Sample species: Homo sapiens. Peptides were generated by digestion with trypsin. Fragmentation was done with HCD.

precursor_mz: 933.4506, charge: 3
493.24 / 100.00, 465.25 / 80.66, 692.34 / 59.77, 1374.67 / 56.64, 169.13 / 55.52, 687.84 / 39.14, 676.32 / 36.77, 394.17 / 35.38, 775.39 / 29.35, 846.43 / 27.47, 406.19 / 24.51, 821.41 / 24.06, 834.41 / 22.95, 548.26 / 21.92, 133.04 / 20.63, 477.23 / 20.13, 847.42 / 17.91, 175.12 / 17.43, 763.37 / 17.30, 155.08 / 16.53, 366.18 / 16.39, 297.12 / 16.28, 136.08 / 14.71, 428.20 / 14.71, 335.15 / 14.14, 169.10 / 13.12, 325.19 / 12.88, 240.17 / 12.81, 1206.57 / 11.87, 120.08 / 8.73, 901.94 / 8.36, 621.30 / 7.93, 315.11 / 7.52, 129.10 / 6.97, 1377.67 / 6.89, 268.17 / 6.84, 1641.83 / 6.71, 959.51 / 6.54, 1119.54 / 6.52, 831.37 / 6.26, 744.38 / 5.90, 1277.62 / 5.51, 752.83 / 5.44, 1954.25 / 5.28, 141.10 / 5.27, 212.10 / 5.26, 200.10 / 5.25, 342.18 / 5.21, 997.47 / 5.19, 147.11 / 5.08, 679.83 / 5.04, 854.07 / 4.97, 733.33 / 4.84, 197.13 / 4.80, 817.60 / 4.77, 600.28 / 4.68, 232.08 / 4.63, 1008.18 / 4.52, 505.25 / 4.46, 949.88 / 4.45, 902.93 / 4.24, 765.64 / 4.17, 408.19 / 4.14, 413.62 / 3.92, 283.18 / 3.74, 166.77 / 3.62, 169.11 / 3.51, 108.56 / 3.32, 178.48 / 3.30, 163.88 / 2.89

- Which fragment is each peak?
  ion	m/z
b6	493.24
a6	465.25
b8	692.34
y13	1374.67
int(PV-28)	169.13
y13^2+	687.84
y6	676.32
b5	394.17
y7	775.39
y8	846.43
y3	406.19
y16^2+	821.41
b10	834.41
y5	548.26
C(cam) immonium	133.04
y4	477.23
y1	175.12
b9	763.37
a2	155.08
a5	366.18
b4	297.12
Y immonium	136.08
int(C[+57.0215]PGL)	428.20
y2	335.15
int(PA)	169.10
int(PVQ)	325.19
y11	1206.57
b7	621.30
int(C[+57.0215]PG)	315.11
int(PGL)	268.17
y16	1641.83
y9	959.51
y10	1119.54
y14^2+	744.38
y12	1277.62
int(PA-28)	141.10
a3	212.10
int(QA)	200.10
int(QAAA)	342.18
b11	997.47
int(PV)	197.13
int(AC[+57.0215])	232.08

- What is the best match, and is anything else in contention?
  1. [-17.0265]-QAGGPVQAAAYC[+57.0215]PGLPASC[+57.0215]LAVQAAAC[+57.0215]R 0.99